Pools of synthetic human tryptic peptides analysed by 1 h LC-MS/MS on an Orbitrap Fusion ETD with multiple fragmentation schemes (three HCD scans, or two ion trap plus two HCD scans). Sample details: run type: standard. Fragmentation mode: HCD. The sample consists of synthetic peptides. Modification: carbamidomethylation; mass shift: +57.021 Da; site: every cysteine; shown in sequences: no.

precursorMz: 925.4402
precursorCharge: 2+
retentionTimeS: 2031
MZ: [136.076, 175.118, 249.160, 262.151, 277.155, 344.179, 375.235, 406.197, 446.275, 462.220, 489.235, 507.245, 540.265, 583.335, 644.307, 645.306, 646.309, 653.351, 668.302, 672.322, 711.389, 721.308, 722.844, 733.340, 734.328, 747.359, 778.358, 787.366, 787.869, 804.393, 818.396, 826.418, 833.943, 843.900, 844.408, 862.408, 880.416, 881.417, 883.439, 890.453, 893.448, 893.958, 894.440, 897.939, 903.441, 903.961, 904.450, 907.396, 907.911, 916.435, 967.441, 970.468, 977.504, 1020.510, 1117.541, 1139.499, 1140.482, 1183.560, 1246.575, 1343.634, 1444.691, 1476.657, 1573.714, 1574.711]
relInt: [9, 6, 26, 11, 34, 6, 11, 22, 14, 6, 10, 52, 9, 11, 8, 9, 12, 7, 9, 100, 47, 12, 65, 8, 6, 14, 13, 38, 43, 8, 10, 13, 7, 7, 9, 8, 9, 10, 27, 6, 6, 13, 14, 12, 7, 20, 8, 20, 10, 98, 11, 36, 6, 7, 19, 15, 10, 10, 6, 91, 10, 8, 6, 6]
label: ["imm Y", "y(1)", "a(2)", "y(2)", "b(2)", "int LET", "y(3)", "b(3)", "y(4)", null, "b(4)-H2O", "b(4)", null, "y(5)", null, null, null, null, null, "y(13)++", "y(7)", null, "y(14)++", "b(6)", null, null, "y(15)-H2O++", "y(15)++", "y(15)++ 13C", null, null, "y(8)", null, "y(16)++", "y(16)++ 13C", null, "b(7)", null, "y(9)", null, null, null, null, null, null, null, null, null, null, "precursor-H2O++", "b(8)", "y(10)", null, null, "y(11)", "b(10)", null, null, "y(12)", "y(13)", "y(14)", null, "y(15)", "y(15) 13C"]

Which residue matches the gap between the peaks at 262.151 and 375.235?
Observed difference: 113.084. Matching residue: leucine or isoleucine (L/I). Residue mass: 113.084.

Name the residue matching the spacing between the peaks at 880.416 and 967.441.
A gap of 87.025 fits serine (S), residue mass 87.032.

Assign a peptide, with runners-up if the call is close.
YLETPEFSGDGAHALSR (confidence 99%)

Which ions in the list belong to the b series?
b2, b3, b4, b6, b7, b8 and b10.